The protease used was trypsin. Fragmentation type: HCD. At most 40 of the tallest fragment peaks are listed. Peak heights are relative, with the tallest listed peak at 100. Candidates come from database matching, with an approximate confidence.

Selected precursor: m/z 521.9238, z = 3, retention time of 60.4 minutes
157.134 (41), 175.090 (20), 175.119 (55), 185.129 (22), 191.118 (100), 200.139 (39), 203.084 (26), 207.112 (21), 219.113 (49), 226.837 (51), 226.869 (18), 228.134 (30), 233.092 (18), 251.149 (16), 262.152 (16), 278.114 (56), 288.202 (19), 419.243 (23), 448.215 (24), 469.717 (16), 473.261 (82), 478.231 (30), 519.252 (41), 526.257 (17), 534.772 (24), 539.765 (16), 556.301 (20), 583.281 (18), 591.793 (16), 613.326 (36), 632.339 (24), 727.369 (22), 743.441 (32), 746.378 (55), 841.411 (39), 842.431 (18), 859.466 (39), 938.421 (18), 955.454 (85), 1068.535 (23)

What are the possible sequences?
FAYNINNNGHMLR, probability 0.99

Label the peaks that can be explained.
| m/z | ion |
|---|---|
| 191.118 | a2 |
| 955.454 | y8 |
| 278.114 | internal YN |
| 175.119 | y1 |
| 219.113 | b2 |
| 200.139 | internal NI-CO |
| 841.411 | y7 |
| 613.326 | y5 |
| 228.134 | internal NI |
| 478.231 | y8^2+ |
| 534.772 | y9^2+ |
| 419.243 | y3 |
| 1068.535 | y9 |
| 727.369 | y6 |
| 556.301 | y4 |
| 288.202 | y2 |
| 583.281 | y10-NH3^2+ |
| 938.421 | y8-NH3 |
| 526.257 | y9-NH3^2+ |
| 469.717 | y8-NH3^2+ |
| 591.793 | y10^2+ |
Probable co-eluting peptide: AIINLAGESR, charge 2, m/z 522.30; its peaks: b2 185.129, y2 262.152, y4 448.215, y5 519.252, y6 632.339, y7 746.378, y8 859.466